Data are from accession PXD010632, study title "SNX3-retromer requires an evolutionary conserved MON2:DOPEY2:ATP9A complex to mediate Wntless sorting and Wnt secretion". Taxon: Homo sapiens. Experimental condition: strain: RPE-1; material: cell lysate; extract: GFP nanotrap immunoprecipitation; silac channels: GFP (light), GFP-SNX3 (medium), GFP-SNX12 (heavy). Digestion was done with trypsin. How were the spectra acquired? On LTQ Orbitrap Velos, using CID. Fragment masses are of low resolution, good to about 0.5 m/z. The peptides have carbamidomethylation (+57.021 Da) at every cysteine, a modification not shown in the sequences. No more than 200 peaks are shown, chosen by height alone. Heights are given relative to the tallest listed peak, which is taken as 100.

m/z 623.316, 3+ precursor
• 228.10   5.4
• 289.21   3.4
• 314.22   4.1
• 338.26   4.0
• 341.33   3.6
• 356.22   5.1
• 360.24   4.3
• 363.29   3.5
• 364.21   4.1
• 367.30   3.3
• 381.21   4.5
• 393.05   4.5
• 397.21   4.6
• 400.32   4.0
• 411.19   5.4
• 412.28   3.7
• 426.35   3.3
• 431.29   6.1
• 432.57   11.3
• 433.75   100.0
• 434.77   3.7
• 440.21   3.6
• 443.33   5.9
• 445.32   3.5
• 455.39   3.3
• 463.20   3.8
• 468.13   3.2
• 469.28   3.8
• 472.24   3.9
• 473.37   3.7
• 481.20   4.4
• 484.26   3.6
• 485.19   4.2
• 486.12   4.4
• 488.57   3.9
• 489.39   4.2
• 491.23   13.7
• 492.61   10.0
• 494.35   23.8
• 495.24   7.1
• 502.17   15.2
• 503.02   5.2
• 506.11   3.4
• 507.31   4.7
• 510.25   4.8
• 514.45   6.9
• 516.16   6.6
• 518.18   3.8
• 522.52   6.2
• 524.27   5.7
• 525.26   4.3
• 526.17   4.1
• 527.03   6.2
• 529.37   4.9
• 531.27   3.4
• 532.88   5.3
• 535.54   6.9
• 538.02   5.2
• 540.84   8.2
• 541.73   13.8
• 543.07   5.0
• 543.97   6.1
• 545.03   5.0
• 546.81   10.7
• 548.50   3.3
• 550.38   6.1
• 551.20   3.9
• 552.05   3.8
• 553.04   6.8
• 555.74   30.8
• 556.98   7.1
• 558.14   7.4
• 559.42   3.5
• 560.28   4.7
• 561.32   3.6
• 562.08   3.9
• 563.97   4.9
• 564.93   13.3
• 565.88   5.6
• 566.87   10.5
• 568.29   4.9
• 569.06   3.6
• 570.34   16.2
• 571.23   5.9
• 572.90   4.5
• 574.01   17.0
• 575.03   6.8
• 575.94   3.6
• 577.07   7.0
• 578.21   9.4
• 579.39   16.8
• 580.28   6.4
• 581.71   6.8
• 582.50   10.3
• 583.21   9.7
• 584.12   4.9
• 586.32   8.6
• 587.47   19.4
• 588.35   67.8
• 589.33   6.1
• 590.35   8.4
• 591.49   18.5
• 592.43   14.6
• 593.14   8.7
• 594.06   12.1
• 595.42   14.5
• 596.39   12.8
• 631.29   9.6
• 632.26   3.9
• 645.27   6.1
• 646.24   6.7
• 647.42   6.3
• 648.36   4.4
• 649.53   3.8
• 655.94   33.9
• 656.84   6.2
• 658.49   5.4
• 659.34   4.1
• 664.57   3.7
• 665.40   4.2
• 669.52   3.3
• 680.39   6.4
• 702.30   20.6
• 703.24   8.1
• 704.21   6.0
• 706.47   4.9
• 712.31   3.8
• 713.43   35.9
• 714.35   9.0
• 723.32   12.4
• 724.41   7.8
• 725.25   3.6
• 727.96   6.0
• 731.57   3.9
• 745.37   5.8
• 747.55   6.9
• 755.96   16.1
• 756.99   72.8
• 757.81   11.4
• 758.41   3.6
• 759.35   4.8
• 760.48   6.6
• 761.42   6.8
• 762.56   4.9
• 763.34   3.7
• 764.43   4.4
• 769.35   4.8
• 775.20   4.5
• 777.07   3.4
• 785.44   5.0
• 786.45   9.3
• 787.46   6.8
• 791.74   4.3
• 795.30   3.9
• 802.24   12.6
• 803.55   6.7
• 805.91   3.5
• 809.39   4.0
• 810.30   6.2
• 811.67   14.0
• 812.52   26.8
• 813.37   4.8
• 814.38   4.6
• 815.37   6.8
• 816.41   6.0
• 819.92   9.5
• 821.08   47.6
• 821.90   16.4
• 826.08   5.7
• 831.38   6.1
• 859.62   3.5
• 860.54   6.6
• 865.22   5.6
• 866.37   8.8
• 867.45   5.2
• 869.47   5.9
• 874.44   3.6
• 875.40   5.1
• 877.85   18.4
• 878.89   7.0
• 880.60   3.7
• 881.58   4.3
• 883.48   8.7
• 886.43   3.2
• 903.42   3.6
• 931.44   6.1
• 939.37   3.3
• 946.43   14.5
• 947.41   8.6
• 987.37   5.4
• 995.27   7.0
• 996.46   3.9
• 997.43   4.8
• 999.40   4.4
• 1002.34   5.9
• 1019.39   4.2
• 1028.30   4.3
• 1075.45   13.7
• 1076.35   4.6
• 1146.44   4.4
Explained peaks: 433.75 -> y8^2, 756.99 -> y14^2, 821.08 -> y15^2, 713.43 -> y13^2, 655.94 -> y12^2, 555.74 -> y10^2, 877.85 -> y16^2, 502.17 -> b9^2, 491.23 -> y9^2, 866.37 -> y8, 645.27 -> b6, 228.10 -> b2, 867.45 -> y8+i, 356.22 -> b3, 400.32 -> y3, 758.41 -> b7
Ranked matches: {"LNQSDSIEDPNSPAGR(+6.02)R(+6.02)": "99%"}
PTMs: a heavy SILAC label on R16 and a heavy SILAC label on R17
Formula: C62[13C]12H122N26O30
Calculated mass: 1866.9223 Da
Intensity explained: 24%
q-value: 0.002
Protein match: Protein Hook homolog 3 (HOOK3, Q86VS8)